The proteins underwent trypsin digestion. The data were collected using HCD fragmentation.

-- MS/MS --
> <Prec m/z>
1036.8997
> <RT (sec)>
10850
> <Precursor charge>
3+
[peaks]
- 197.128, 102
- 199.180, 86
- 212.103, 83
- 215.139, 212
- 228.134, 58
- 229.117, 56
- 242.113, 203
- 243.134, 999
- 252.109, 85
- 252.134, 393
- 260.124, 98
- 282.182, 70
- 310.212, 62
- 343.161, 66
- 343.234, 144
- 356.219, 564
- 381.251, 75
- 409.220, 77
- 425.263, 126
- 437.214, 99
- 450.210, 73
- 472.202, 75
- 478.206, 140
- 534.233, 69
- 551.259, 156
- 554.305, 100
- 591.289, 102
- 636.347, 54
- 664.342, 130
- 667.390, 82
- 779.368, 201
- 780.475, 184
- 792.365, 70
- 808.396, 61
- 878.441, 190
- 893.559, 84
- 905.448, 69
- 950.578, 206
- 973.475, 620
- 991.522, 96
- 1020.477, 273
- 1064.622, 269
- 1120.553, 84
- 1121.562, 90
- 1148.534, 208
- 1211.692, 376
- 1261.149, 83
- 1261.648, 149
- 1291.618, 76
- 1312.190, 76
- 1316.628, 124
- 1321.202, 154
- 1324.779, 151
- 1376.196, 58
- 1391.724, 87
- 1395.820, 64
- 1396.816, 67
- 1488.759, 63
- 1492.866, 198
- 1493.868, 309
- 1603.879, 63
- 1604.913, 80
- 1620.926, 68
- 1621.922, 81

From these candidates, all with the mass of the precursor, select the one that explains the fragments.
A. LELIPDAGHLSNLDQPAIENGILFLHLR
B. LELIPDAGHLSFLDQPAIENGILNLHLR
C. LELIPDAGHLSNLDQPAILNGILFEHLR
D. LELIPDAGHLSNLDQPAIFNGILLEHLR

LELIPDAGHLSNLDQPAIFNGILLEHLR, option D. The number of matched b and y ions is 9 for A, 3 for B, 10 for C and 15 for D.

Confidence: almost certain, 99%
Annotation:
425.263 → y3
554.305 → y4
667.390 → y5
780.475 → y6
893.559 → y7
950.578 → y8
1064.622 → y9
1211.692 → y10
1324.779 → y11
1395.820 → y12
1492.866 → y13
1620.926 → y14
243.134 → b2
356.219 → b3
1488.759 → b14
1312.190 → y24-NH3++
215.139 → a2
228.134 → internal NL
229.117 → internal LD
282.182 → internal PAI
343.161 → internal NLD
478.206 → internal PDAGH
591.289 → internal PDAGHL
1396.816 → y12 M+1
1493.868 → y13 M+1
1621.922 → y14 M+1